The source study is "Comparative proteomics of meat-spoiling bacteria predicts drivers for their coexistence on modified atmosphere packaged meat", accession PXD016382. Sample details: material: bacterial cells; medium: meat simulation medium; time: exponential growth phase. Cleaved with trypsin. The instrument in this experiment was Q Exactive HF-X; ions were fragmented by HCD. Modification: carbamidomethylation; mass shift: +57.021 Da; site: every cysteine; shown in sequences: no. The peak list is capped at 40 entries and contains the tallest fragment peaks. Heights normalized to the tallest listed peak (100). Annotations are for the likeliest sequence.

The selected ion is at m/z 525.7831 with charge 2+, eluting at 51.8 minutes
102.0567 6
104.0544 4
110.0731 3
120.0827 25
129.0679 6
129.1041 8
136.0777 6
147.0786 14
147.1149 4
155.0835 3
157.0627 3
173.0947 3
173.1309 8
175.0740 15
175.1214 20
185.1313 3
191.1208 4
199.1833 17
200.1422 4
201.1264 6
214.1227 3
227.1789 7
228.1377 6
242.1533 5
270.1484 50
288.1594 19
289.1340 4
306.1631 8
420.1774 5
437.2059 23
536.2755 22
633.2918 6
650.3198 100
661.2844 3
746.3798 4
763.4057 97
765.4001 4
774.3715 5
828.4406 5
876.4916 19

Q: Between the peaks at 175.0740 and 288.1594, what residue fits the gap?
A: The spacing of 113.0854 matches leucine or isoleucine (L/I), whose residue mass is 113.0841.

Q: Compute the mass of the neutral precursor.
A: 1049.552 Da, from (m/z − 1.00728) × 2.

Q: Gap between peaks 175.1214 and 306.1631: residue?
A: Gap: 131.0417 | Match: methionine (M) | Residue mass: 131.0405

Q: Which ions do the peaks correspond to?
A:
- y1 +R, 175.1214
- y2 +M, 306.1631
- y3 +M, 437.2059
- y4 +V, 536.2755
- y5 +N, 650.3198
- y6 +I, 763.4057
- y7 +I, 876.4916
- b2 +SS, 175.0740
- b3 +I, 288.1594
- y2-NH3, 289.1340
- y3-NH3, 420.1774
- y5-NH3, 633.2918
- y6-NH3, 746.3798
- b2-H2O, 157.0627
- b3-H2O, 270.1484
- a2, 147.0786
- int SI-CO, 173.1309
- int II-CO, 199.1833
- int IN-CO, 200.1422
- int SI, 201.1264
- int NV, 214.1227
- int II, 227.1789
- int IN, 228.1377
- M immonium, 104.0544

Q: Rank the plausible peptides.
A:
#1 SSIINVMMR (99%)

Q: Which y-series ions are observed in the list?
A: y1, y2, y3, y4, y5, y6 and y7.

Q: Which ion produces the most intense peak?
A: m/z 650.3198 is identified as y5, representing the last 5 residues (NVMMR), charge 1+.

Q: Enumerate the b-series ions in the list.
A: b2 and b3.

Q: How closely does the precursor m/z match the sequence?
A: Calculation gives m/z 525.7754, hence an error of +14.7 ppm.